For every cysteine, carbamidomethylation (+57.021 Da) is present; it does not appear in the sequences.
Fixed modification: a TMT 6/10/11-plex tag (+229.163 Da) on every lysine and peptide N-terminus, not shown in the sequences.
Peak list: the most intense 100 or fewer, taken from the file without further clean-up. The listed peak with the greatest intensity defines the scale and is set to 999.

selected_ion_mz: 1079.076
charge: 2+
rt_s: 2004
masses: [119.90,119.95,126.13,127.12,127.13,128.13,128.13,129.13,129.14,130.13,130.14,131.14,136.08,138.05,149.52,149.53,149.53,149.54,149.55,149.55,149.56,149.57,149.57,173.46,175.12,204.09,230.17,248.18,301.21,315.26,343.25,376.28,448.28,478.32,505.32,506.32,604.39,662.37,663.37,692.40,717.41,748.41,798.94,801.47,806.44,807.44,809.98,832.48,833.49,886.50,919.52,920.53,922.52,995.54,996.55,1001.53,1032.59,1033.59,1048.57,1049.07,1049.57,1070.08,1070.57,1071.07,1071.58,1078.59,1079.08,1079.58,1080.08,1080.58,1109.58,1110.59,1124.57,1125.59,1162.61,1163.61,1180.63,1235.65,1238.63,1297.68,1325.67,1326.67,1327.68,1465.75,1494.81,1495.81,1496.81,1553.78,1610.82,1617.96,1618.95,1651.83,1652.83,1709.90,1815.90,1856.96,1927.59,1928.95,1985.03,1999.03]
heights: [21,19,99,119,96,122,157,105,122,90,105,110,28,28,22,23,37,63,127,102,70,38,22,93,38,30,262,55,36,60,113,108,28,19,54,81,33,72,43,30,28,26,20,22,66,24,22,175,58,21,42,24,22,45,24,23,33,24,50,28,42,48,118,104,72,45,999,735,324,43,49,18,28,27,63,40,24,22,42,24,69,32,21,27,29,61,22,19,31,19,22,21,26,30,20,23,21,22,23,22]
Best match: IYWNLENYPMVEK, 0.99
Modified residues: only the fixed ones
Molecular formula: C96[13C]8H155N19[15N]2O26S
Calculated monoisotopic mass: 2156.1382 Da
Share of listed intensity explained: 45%
Bond coverage: 11 of 12
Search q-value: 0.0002
Fragment assignments:
- y1, 376.28
- y2, 505.32
- y3, 604.39
- y5, 832.48
- y6, 995.54
- y7, 1109.58
- y8, 1238.63
- y10, 1465.75
- y11, 1651.83
- b1, 343.25
- b2, 506.32
- b3, 692.40
- b4, 806.44
- b5, 919.52
- b6, 1048.57
- b7, 1162.61
- b8, 1325.67
- b10, 1553.78
- b11, 1652.83
- a1, 315.26
- a2, 478.32
- a8, 1297.68
- precursor-H2O++, 1070.08
- precursor-NH3++, 1070.57
- immonium Y, 136.08
- tag ion, 230.17
- reporter ion, 126.13
- reporter ion, 127.12
- reporter ion, 127.13
- reporter ion, 128.13
- reporter ion, 128.13
- reporter ion, 129.13
- reporter ion, 129.14
- reporter ion, 130.13
- reporter ion, 130.14
- reporter ion, 131.14
- b4 M+1, 807.44
- y5 M+1, 833.49
- b5 M+1, 920.53
- y6 M+1, 996.55
- b6 M+1, 1049.57
- precursor-NH3++ M+1, 1071.07
- y7 M+1, 1110.59
- b7 M+1, 1163.61
- b8 M+1, 1326.67
- b8 M+2, 1327.68

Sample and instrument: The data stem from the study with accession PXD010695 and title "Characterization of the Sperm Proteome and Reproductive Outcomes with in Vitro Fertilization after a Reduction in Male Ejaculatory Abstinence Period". organism=Homo sapiens. Experimental condition: material: sperm from semen; clinical group: normal. The peptides result from digestion with trypsin. These are HCD spectra acquired on Orbitrap Fusion.